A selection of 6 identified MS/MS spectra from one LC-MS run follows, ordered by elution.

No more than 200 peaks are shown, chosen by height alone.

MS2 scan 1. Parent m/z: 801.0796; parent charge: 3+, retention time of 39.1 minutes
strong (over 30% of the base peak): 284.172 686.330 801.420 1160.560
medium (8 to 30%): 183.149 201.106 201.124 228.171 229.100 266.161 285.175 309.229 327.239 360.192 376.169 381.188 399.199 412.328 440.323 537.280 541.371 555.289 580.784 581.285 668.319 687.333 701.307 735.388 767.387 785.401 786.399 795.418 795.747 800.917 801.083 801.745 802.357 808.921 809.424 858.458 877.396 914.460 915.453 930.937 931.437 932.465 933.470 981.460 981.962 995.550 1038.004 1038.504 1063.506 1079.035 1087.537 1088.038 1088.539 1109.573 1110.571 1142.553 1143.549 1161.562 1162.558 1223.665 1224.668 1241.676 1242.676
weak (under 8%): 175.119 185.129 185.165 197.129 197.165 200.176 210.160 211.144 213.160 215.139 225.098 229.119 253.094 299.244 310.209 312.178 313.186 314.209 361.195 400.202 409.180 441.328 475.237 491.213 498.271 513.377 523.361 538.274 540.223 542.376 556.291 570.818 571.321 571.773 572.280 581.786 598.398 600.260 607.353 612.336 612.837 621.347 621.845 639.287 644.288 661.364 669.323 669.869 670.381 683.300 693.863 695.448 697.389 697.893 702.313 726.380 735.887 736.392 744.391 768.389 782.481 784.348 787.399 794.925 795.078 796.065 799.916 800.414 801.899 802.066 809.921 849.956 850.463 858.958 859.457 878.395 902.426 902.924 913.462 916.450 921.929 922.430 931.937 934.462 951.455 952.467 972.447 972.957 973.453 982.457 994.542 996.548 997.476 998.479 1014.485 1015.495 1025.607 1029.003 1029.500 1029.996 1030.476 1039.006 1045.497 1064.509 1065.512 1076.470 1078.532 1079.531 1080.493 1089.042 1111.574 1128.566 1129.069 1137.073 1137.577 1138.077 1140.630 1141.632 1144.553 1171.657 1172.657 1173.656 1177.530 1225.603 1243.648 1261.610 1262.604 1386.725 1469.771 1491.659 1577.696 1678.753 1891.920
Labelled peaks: y2 +HK at 284.172, y3 +N[+0.9840] at 399.199, y4 +V at 498.271, y5 +G at 555.289, y6 +M at 686.330, y7 +V at 785.401, y8 +F at 932.465, y9 +M at 1063.506, y10 +P at 1160.560, y10++ at 580.784, y11 +T at 1261.610, y13 +DD at 1491.659, y16++ +PSK at 902.426, y17++ +G at 930.937, y18++ +T at 981.460, y19++ +L at 1038.004, y20++ +V at 1087.537, y21++ +V at 1137.073, b2 +KV at 228.171, b3 +V at 327.239, b4 +L at 440.323, b5 +T at 541.371, b6 +G at 598.398, b7 +P at 695.448, b8 +S at 782.481, b10 +KD at 1025.607, b11 +D at 1140.630, b11++ at 570.818, b12 +T at 1241.676, b12++ at 621.347, b13++ +P at 669.869, b14 +M at 1469.771, b14++ at 735.388, b15++ +F at 808.921, b16++ +V at 858.458, y2-H2O at 266.161, y3-H2O at 381.188, y17-H2O++ at 921.929, y18-H2O++ at 972.447, y19-H2O++ at 1029.003, y20-H2O++ at 1078.532, y21-NH3++ at 1128.566, b2-H2O at 210.160, b2-NH3 at 211.144, b3-H2O at 309.229, b5-H2O at 523.361, b12-H2O at 1223.665, b12-H2O++ at 612.336, b14-H2O++ at 726.380, a2 at 200.176, a3 at 299.244, a4 at 412.328, a5 at 513.377, p-H2O+++ at 795.078, p+++ at 801.083, int(VL-CO) at 185.165, int(LT-H2O) at 197.129, int(PM-CO) at 201.106, int(VL) at 213.160, int(LT) at 215.139, int(N[+0.9840]H-CO) at 225.098, int(PM) at 229.100, int(N[+0.9840]H) at 253.094, int(PSK) at 313.186, int(VLT) at 314.209, int(PMF) at 376.169, int(GVN[+0.9840]H) at 409.180, int(PMFV) at 475.237, int(PSKDDT) at 644.288, y2 iso1 at 285.175, y3 iso1 at 400.202, b4 iso1 at 441.328, b5 iso1 at 542.376, y5 iso1 at 556.291, b11++ iso1 at 571.321, y10++ iso1 at 581.285, y10++ iso2 at 581.786, b12-H2O++ iso1 at 612.837, b12++ iso1 at 621.845, b13++ iso1 at 670.381, y6 iso1 at 687.333, b14++ iso1 at 735.887, b14++ iso2 at 736.392, y7 iso1 at 786.399, y7 iso2 at 787.399, b15++ iso1 at 809.424, b15++ iso2 at 809.921, b16++ iso1 at 858.958, b16++ iso2 at 859.457, y16++ iso1 at 902.924, y17-H2O++ iso1 at 922.430, y17++ iso1 at 931.437, y17++ iso2 at 931.937, y8 iso1 at 933.470, y8 iso2 at 934.462, y18-H2O++ iso1 at 972.957, y18-H2O++ iso2 at 973.453, y18++ iso1 at 981.962, y18++ iso2 at 982.457, y19-H2O++ iso1 at 1029.500, y19-H2O++ iso2 at 1029.996, y19++ iso1 at 1038.504, y19++ iso2 at 1039.006, y9 iso1 at 1064.509, y9 iso2 at 1065.512, y20-H2O++ iso1 at 1079.035, y20-H2O++ iso2 at 1079.531, y20++ iso1 at 1088.038, y20++ iso2 at 1088.539, y20++ iso3 at 1089.042, y21-NH3++ iso1 at 1129.069, y21++ iso1 at 1137.577, y21++ iso2 at 1138.077, b11 iso1 at 1141.632, y10 iso1 at 1161.562, y10 iso2 at 1162.558, b12-H2O iso1 at 1224.668, b12 iso1 at 1242.676, y11 iso1 at 1262.604
Peptide: KVVLTGPSKDDTPMFVMGVN[+0.9840]HK, 99%
Matched intensity: 68%
Protein's organism: Photorhabdus laumondii

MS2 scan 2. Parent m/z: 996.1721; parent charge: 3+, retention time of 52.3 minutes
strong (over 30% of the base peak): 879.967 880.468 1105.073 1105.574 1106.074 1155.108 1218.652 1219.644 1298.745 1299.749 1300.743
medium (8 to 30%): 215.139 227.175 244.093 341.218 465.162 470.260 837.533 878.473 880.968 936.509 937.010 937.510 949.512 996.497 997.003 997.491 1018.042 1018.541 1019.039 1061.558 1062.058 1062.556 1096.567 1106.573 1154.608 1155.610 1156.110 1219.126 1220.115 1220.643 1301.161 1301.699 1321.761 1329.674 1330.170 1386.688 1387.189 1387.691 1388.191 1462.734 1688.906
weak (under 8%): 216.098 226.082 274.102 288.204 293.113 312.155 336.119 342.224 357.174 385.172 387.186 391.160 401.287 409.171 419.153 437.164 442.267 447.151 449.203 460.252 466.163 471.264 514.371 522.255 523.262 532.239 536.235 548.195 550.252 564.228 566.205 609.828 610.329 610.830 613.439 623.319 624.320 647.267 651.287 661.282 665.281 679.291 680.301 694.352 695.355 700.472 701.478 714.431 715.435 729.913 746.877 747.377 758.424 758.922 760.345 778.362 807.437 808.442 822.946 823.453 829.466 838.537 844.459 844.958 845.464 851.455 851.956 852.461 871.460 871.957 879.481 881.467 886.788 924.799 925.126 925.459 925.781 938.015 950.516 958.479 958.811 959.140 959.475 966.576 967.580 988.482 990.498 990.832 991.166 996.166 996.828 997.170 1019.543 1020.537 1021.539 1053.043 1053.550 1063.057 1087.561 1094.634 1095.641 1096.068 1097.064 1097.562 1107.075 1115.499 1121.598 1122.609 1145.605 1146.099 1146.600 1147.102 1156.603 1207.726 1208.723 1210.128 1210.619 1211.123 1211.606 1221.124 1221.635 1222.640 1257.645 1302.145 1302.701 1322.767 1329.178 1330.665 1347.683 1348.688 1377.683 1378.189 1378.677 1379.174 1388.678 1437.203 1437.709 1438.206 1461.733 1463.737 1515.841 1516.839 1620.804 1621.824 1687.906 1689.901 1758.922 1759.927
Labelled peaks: y2 +IR at 288.204, y3 +L at 401.287, y4 +I at 514.371, y5 +V at 613.439, y6 +S at 700.472, y7 +H at 837.533, y8 +E at 966.576, y9 +Q at 1094.634, y10 +L at 1207.726, y11 +N at 1321.761, y12++ +H at 729.913, y13 +G at 1515.841, y13++ at 758.424, y14++ +E at 822.946, y15++ +G at 851.455, y16 +G at 1758.922, y16++ at 879.967, y17++ +I at 936.509, y18++ +Y at 1018.042, y19++ +S at 1061.558, y20++ +S at 1105.073, y21++ +V at 1154.608, y22++ +E at 1219.126, y24++ +GY at 1329.178, y25++ +N[+0.9840] at 1386.688, y25+++ at 924.799, y26++ +T at 1437.203, y26+++ at 958.479, b2 +LT at 215.139, b4 +N[+0.9840]G at 387.186, b5 +Y at 550.252, b6 +E at 679.291, b7 +V at 778.362, b10 +SSY at 1115.499, y16-NH3++ at 871.460, y19-NH3++ at 1053.043, y20-H2O++ at 1096.068, y20-NH3++ at 1096.567, y21-H2O++ at 1145.605, y22-H2O++ at 1210.128, y22-NH3++ at 1210.619, y25-H2O++ at 1377.683, b3-H2O at 312.155, b5-H2O at 532.239, b6-H2O at 661.282, b7-H2O at 760.345, a5 at 522.255, p-NH3+++ at 990.498, p+++ at 996.166, int(GGE-H2O) at 226.082, int(GGE) at 244.093, int(TN[+0.9840]G) at 274.102, int(N[+0.9840]GY) at 336.119, int(IGGE) at 357.174, int(TN[+0.9840]GY) at 437.164, int(GYEV) at 449.203, int(N[+0.9840]GYE) at 465.162, int(N[+0.9840]GYE) iso1 at 466.163, a5 iso1 at 523.262, b6 iso1 at 680.301, y6 iso1 at 701.478, y13++ iso1 at 758.922, y14++ iso1 at 823.453, y7 iso1 at 838.537, y15++ iso1 at 851.956, y15++ iso2 at 852.461, y16-NH3++ iso1 at 871.957, y16++ iso1 at 880.468, y16++ iso2 at 880.968, y16++ iso3 at 881.467, y25+++ iso1 at 925.126, y25+++ iso2 at 925.459, y25+++ iso3 at 925.781, y17++ iso1 at 937.010, y17++ iso2 at 937.510, y17++ iso3 at 938.015, y26+++ iso1 at 958.811, y26+++ iso2 at 959.140, y26+++ iso3 at 959.475, y8 iso1 at 967.580, p-NH3+++ iso1 at 990.832, p-NH3+++ iso2 at 991.166, y18++ iso1 at 1018.541, y18++ iso2 at 1019.039, y18++ iso3 at 1019.543, y19-NH3++ iso1 at 1053.550, y19++ iso1 at 1062.058, y19++ iso2 at 1062.556, y19++ iso3 at 1063.057, y9 iso1 at 1095.641, y20-NH3++ iso1 at 1097.064, y20-NH3++ iso2 at 1097.562, y20++ iso1 at 1105.574, y20++ iso2 at 1106.074, y20++ iso3 at 1106.573, y21-H2O++ iso1 at 1146.099, y21-H2O++ iso2 at 1146.600, y21-H2O++ iso3 at 1147.102, y21++ iso1 at 1155.108, y21++ iso2 at 1155.610, y21++ iso3 at 1156.110, y10 iso1 at 1208.723, y22-NH3++ iso1 at 1211.123, y22-NH3++ iso2 at 1211.606, y11 iso1 at 1322.767, y24++ iso1 at 1329.674, y24++ iso2 at 1330.170, y24++ iso3 at 1330.665, y25-H2O++ iso1 at 1378.189, y25-H2O++ iso2 at 1378.677, y25-H2O++ iso3 at 1379.174, y25++ iso1 at 1387.189, y25++ iso2 at 1387.691, y25++ iso3 at 1388.191, y26++ iso1 at 1437.709, y26++ iso2 at 1438.206, y13 iso1 at 1516.839, y16 iso1 at 1759.927
Peptide: LTN[+0.9840]GYEVSSYIGGEGHNLQEHSVILIR, 98%
Matched intensity: 58%
Protein's organism: Photorhabdus laumondii

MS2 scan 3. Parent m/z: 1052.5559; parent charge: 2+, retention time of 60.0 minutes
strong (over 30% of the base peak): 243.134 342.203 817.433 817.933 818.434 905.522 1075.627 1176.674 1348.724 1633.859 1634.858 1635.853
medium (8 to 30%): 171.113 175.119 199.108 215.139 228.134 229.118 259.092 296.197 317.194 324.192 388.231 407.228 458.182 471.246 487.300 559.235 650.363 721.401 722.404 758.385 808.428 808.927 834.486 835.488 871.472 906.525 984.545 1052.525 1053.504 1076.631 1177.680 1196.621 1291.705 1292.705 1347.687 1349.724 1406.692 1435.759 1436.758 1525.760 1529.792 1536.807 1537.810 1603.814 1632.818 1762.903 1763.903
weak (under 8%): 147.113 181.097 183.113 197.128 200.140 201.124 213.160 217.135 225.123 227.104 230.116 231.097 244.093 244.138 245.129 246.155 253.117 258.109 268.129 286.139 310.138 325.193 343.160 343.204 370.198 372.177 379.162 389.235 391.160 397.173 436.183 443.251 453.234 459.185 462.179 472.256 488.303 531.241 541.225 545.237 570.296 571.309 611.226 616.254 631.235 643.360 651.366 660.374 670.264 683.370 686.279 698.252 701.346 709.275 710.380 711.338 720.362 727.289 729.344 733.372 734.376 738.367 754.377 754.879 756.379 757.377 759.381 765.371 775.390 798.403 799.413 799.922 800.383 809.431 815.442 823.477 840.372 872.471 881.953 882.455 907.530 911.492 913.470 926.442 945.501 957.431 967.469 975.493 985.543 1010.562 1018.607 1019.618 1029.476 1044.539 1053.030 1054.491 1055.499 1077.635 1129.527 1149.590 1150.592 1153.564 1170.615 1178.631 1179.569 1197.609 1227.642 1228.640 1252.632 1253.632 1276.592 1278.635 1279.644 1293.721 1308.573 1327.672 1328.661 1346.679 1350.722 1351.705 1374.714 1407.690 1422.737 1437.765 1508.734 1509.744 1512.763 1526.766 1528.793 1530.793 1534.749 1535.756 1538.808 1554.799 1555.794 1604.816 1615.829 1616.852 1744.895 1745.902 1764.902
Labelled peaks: y1 +R at 175.119, y2 +A at 246.155, y3 +A at 317.194, y4 +A at 388.231, y5 +V at 487.300, y6 +Y at 650.363, y7 +A at 721.401, y8 +L at 834.486, y9 +A at 905.522, y10 +I at 1018.607, y11 +G at 1075.627, y12 +T at 1176.674, y13 +N[+0.9840] at 1291.705, y14 +G at 1348.724, y15 +S at 1435.759, y16 +T at 1536.807, y17 +P at 1633.859, y17++ at 817.433, y18 +E at 1762.903, y18++ at 881.953, b2 +EL at 243.134, b3 +V at 342.203, b4 +E at 471.246, b7 +PTS at 756.379, b10 +GN[+0.9840]T at 1029.476, y17-H2O++ at 808.428, y18-H2O at 1744.895, b2-H2O at 225.123, b3-H2O at 324.192, b4-H2O at 453.234, b7-H2O at 738.367, a2 at 215.139, a4 at 443.251, int(GI) at 171.113, int(PT-H2O) at 181.097, int(PT) at 199.108, int(VE-CO) at 201.124, int(LV) at 213.160, int(EP) at 227.104, int(VE) at 229.118, int(PTS-H2O) at 268.129, int(PTS) at 286.139, int(PTSG) at 343.160, int(TGIA) at 343.204, int(PTSGN[+0.9840]) at 458.182, int(PTSGN[+0.9840]T) at 559.235, b2 iso1 at 244.138, b3-H2O iso1 at 325.193, y4 iso1 at 389.235, int(PTSGN[+0.9840]) iso1 at 459.185, b4 iso1 at 472.256, y5 iso1 at 488.303, y6 iso1 at 651.366, y7 iso1 at 722.404, b7 iso1 at 757.377, y17-H2O++ iso1 at 808.927, y17-H2O++ iso2 at 809.431, y17++ iso1 at 817.933, y17++ iso2 at 818.434, y8 iso1 at 835.488, y18++ iso1 at 882.455, y9 iso1 at 906.525, y9 iso2 at 907.530, y10 iso1 at 1019.618, y11 iso1 at 1076.631, y11 iso2 at 1077.635, y12 iso1 at 1177.680, y13 iso1 at 1292.705, y13 iso2 at 1293.721, y14 iso1 at 1349.724, y14 iso2 at 1350.722, y14 iso3 at 1351.705, y15 iso1 at 1436.758, y15 iso2 at 1437.765, y16 iso1 at 1537.810, y16 iso2 at 1538.808, y17 iso1 at 1634.858, y17 iso2 at 1635.853, y18-H2O iso1 at 1745.902, y18 iso1 at 1763.903, y18 iso2 at 1764.902
Peptide: ELVEPTSGN[+0.9840]TGIALAYVAAAR, 99%
Matched intensity: 69%
Protein's organism: Photorhabdus laumondii

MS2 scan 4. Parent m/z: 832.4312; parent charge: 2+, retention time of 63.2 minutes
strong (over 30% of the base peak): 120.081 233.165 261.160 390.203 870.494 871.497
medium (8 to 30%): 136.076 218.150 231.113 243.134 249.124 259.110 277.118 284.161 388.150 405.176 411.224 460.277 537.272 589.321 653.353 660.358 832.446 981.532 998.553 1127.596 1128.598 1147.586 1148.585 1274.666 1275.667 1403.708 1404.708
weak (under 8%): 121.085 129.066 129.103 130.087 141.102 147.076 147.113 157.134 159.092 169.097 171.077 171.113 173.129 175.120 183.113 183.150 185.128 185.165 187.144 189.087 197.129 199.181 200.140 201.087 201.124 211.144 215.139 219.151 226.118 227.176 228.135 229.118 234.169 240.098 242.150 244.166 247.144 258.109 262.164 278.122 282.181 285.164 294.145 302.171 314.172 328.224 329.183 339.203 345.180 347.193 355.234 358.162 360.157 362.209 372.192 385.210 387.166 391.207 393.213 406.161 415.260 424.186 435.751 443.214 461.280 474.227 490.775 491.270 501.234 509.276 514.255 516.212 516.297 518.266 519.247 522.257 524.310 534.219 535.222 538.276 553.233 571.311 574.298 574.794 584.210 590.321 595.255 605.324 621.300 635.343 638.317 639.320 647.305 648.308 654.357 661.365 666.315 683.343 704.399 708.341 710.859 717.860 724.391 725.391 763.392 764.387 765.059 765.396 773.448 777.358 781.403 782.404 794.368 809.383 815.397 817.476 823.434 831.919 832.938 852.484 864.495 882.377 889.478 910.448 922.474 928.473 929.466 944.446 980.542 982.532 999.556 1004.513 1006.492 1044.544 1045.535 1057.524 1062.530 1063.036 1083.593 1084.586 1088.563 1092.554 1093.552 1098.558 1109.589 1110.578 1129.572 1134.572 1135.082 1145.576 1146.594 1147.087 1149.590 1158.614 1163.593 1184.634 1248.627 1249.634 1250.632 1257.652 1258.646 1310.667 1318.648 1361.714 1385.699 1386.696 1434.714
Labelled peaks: y1 +K at 147.113, y2 +A at 218.150, y3 +E at 347.193, y4 +L at 460.277, y5 +E at 589.321, y6 +A at 660.358, y7 +I at 773.448, y8 +P at 870.494, y8++ at 435.751, y9 +Q at 998.553, y10 +E at 1127.596, y11 +F at 1274.666, y12 +E at 1403.708, b2 +FL at 261.160, b3 +E at 390.203, b4 +F at 537.272, b5 +E at 666.315, b6 +Q at 794.368, b8 +PI at 1004.513, y1-H2O at 129.103, y1-NH3 at 130.087, y2-H2O at 200.140, y2-NH3 at 201.124, y3-H2O at 329.183, y5-H2O at 571.311, y8-H2O at 852.484, y9-H2O at 980.542, y9-NH3 at 981.532, y9-H2O++ at 490.775, y9-NH3++ at 491.270, y10-H2O at 1109.589, y10-NH3 at 1110.578, y12-H2O at 1385.699, b3-H2O at 372.192, a2 at 233.165, a3 at 362.209, a4 at 509.276, a5 at 638.317, p-H2O++ at 823.434, p++ at 832.446, int(IA-CO) at 157.134, int(PI-CO) at 183.150, int(IA) at 185.128, int(AE) at 201.087, int(PI) at 211.144, int(LE-CO) at 215.139, int(QP) at 226.118, int(EQ-H2O) at 240.098, int(LE) at 243.134, int(EF-CO) at 249.124, int(EQ) at 258.109, int(EF-H2O) at 259.110, int(EF) at 277.118, int(PIA) at 282.181, int(IAE) at 314.172, int(QPI) at 339.203, int(FEQ-H2O) at 387.166, int(EFE-H2O) at 388.150, int(FEQ) at 405.176, int(EFE) at 406.161, int(PIAE) at 411.224, int(AELE) at 443.214, int(LEFE) at 519.247, int(PIAEL) at 524.310, int(EFEQ) at 534.219, int(PIAELE) at 653.353, immonium F at 120.081, immonium F iso1 at 121.085, y2 iso1 at 219.151, a2 iso1 at 234.169, b2 iso1 at 262.164, int(EF) iso1 at 278.122, b3 iso1 at 391.207, y4 iso1 at 461.280, int(EFEQ) iso1 at 535.222, b4 iso1 at 538.276, y5 iso1 at 590.321, a5 iso1 at 639.320, int(PIAELE) iso1 at 654.357, y6 iso1 at 661.365, p++ iso1 at 832.938, y8 iso1 at 871.497, y9-NH3 iso1 at 982.532, y9 iso1 at 999.556, y10 iso1 at 1128.598, y11 iso1 at 1275.667, y12-H2O iso1 at 1386.696, y12 iso1 at 1404.708
Peptide: FLEFEQPIAELEAK, 99%
Matched intensity: 72%
Protein's organism: Photorhabdus laumondii
Specificity: one end was not made by the enzyme

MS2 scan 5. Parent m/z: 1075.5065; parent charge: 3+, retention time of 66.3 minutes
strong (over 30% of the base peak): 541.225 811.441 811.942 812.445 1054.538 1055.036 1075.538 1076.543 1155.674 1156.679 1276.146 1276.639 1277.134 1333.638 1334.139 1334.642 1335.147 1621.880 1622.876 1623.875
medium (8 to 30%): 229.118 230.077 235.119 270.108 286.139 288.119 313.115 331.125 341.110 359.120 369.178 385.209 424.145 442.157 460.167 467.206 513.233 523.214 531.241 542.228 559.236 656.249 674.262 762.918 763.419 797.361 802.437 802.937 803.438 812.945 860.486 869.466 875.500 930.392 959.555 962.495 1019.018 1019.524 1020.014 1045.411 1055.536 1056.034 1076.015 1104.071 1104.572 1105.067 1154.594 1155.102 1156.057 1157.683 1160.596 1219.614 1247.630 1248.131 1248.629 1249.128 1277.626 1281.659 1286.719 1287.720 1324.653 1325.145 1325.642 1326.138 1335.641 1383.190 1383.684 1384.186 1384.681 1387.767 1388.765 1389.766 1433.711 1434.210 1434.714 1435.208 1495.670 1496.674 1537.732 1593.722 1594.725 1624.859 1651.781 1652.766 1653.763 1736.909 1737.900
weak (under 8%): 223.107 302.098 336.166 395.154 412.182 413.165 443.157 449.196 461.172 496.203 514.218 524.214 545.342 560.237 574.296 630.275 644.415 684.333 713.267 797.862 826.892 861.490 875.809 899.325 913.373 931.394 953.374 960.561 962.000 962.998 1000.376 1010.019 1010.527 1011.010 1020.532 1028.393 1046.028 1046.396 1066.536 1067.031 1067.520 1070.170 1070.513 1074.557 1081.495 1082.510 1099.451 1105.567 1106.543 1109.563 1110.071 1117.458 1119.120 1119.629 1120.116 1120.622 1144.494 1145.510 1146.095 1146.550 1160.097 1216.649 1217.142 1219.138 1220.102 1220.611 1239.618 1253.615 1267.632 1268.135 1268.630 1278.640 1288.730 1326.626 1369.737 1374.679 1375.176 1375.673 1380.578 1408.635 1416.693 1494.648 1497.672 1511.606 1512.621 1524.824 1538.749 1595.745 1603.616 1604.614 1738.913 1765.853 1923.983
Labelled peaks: y5 at 545.342, y6 +V at 644.415, y8 +SE at 860.486, y9 +V at 959.555, y11 +PV at 1155.674, y12 +M at 1286.719, y13 +T at 1387.767, y14 +H at 1524.824, y14++ at 762.918, y15 +P at 1621.880, y15++ at 811.441, y16 +D at 1736.909, y17++ +W at 962.000, y18++ +N at 1019.018, y19++ +A at 1054.538, y20++ +V at 1104.071, y21++ +T at 1154.594, y23++ +GE at 1247.630, y24++ +G at 1276.146, y25++ +N[+0.9840] at 1333.638, y26++ +V at 1383.190, y27++ +T at 1433.711, b3 +GDG at 230.077, b4 +E at 359.120, b5 +T at 460.167, b6 +V at 559.236, b7 +N[+0.9840] at 674.262, b12 at 1117.458, y15-H2O++ at 802.437, y18-H2O++ at 1010.019, y19-NH3++ at 1046.028, y21-NH3++ at 1146.095, y24-NH3++ at 1267.632, y25-H2O++ at 1324.653, y26-NH3++ at 1374.679, b4-H2O at 341.110, b5-H2O at 442.157, b6-H2O at 541.225, b7-H2O at 656.249, b8-H2O at 713.267, b11-H2O at 1000.376, b12-H2O at 1099.451, a4 at 331.125, a6 at 531.241, int(EV) at 229.118, int(PH) at 235.119, int(GET-H2O) at 270.108, int(GET) at 288.119, int(DGE) at 302.098, int(PHT) at 336.166, int(PHTM) at 467.206, b5-H2O iso1 at 443.157, b5 iso1 at 461.172, b6-H2O iso1 at 542.228, b6 iso1 at 560.237, y14++ iso1 at 763.419, y15-H2O++ iso1 at 802.937, y15-H2O++ iso2 at 803.438, y15++ iso1 at 811.942, y15++ iso2 at 812.445, y15++ iso3 at 812.945, y8 iso1 at 861.490, y9 iso1 at 960.561, y17++ iso1 at 962.495, y17++ iso2 at 962.998, y18-H2O++ iso1 at 1010.527, y18++ iso1 at 1019.524, y18++ iso2 at 1020.014, y18++ iso3 at 1020.532, y19++ iso1 at 1055.036, y19++ iso2 at 1055.536, y19++ iso3 at 1056.034, y20++ iso1 at 1104.572, y20++ iso2 at 1105.067, y20++ iso3 at 1105.567, y21++ iso1 at 1155.102, y11 iso1 at 1156.679, y11 iso2 at 1157.683, y23++ iso1 at 1248.131, y23++ iso2 at 1248.629, y23++ iso3 at 1249.128, y24-NH3++ iso1 at 1268.135, y24-NH3++ iso2 at 1268.630, y24++ iso1 at 1276.639, y24++ iso2 at 1277.134, y24++ iso3 at 1277.626, y12 iso1 at 1287.720, y12 iso2 at 1288.730, y25-H2O++ iso1 at 1325.145, y25-H2O++ iso2 at 1325.642, y25-H2O++ iso3 at 1326.138, y25++ iso1 at 1334.139, y25++ iso2 at 1334.642, y25++ iso3 at 1335.147, y26-NH3++ iso1 at 1375.176, y26-NH3++ iso2 at 1375.673, y26++ iso1 at 1383.684, y26++ iso2 at 1384.186, y26++ iso3 at 1384.681, y13 iso1 at 1388.765, y13 iso2 at 1389.766, y27++ iso1 at 1434.210, y27++ iso2 at 1434.714, y27++ iso3 at 1435.208, y15 iso1 at 1622.876, y15 iso2 at 1623.875, y15 iso3 at 1624.859, y16 iso1 at 1737.900, y16 iso2 at 1738.913
Peptide: GDGETVN[+0.9840]GGETVANWDPHTMPVVSEVSGIIR, 99%
Matched intensity: 74%
Protein's organism: Photorhabdus laumondii

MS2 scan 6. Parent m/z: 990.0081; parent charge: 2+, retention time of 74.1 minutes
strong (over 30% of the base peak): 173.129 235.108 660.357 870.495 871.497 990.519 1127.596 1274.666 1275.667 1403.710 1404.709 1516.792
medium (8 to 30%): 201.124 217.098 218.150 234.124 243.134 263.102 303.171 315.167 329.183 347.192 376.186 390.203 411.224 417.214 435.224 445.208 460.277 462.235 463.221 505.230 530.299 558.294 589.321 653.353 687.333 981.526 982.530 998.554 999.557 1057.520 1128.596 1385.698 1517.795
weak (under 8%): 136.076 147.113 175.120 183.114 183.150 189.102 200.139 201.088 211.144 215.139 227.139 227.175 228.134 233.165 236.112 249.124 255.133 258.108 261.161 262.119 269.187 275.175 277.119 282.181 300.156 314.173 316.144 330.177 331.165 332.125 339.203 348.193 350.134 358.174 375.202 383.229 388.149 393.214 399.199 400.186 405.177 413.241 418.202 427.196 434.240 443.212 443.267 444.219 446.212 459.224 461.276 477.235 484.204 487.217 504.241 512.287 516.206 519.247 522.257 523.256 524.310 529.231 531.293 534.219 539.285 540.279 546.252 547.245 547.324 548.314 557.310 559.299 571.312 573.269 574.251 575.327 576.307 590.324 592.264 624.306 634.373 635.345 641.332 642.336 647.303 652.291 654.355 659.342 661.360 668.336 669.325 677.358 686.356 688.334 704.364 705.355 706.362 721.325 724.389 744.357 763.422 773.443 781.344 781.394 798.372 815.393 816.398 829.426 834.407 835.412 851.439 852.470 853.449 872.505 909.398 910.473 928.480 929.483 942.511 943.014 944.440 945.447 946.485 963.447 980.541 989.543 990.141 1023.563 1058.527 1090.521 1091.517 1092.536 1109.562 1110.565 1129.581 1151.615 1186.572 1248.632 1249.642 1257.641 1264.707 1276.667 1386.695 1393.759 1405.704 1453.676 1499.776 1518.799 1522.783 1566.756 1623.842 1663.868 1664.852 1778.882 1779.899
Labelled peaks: y1 +K at 147.113, y2 +A at 218.150, y3 +E at 347.192, y4 +L at 460.277, y5 +E at 589.321, y6 +A at 660.357, y7 +I at 773.443, y8 +P at 870.495, y9 +Q at 998.554, y10 +E at 1127.596, y11 +F at 1274.666, y12 +E at 1403.710, y13 +L at 1516.792, y14 +F at 1663.868, b2 +SL at 201.124, b3 +N at 315.167, b4 +F at 462.235, b6 +LE at 704.364, b7 +F at 851.439, y2-H2O at 200.139, y3-H2O at 329.183, y5-H2O at 571.312, y9-NH3 at 981.526, y11-NH3 at 1257.641, y12-H2O at 1385.698, y13-NH3 at 1499.776, b2-H2O at 183.114, b4-NH3 at 445.208, b5-H2O at 557.310, b5-NH3 at 558.294, b6-H2O at 686.356, b6-NH3 at 687.333, b7-NH3 at 834.407, b8-NH3 at 963.447, b9-H2O at 1090.521, a2 at 173.129, a4 at 434.240, int(PI-CO) at 183.150, int(AE) at 201.088, int(PI) at 211.144, int(LE-CO) at 215.139, int(LN) at 228.134, int(FL-CO) at 233.165, int(NF-CO) at 234.124, int(LE) at 243.134, int(EF-CO) at 249.124, int(EQ) at 258.108, int(FL) at 261.161, int(NF) at 262.119, int(EF) at 277.119, int(PIA) at 282.181, int(IAE) at 314.173, int(QPI) at 339.203, int(LNF) at 375.202, int(FLE) at 390.203, int(FEQ) at 405.177, int(PIAE) at 411.224, int(AELE) at 443.212, int(NFLE) at 504.241, int(LEFE) at 519.247, int(PIAEL) at 524.310, int(EFEQ) at 534.219, int(PIAELE) at 653.353, b4-NH3 iso1 at 446.212, y4 iso1 at 461.276, b5-NH3 iso1 at 559.299, y5 iso1 at 590.324, int(PIAELE) iso1 at 654.355, y6 iso1 at 661.360, b6-NH3 iso1 at 688.334, b7-NH3 iso1 at 835.412, y8 iso1 at 871.497, y8 iso2 at 872.505, y9-NH3 iso1 at 982.530, y9 iso1 at 999.557, b9-H2O iso1 at 1091.517, b9-H2O iso2 at 1092.536, y10 iso1 at 1128.596, y10 iso2 at 1129.581, y11 iso1 at 1275.667, y11 iso2 at 1276.667, y12-H2O iso1 at 1386.695, y12 iso1 at 1404.709, y12 iso2 at 1405.704, y13 iso1 at 1517.795, y13 iso2 at 1518.799, y14 iso1 at 1664.852
Peptide: SLNFLEFEQPIAELEAK as its M+1 isotope, 85%
Matched intensity: 65%
Protein's organism: Photorhabdus laumondii

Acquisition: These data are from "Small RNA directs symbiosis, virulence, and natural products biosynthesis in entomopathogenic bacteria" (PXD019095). Material from Photorhabdus laumondii was analysed. Protease used: trypsin. Spectra from Q Exactive.